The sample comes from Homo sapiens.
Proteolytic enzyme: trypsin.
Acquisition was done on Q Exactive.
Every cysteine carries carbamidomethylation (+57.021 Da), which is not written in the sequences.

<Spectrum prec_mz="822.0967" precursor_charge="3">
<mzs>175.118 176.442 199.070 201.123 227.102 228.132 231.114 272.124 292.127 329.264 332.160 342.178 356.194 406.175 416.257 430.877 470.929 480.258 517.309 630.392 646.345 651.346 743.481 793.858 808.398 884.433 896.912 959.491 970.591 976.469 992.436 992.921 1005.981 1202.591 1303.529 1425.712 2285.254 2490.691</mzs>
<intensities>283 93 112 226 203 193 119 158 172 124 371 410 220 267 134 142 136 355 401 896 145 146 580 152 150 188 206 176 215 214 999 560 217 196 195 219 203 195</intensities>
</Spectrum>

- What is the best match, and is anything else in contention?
  * YQNILEQSPEYENLLLTLQR: 99%

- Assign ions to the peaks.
  y5 at 630.392, y6 at 743.481, y4 at 517.309, y1 at 175.118, b3 at 406.175, int QNI at 356.194, y8 at 970.591, b8 at 976.469, b10 at 1202.591, b2 at 292.127, y3 at 416.257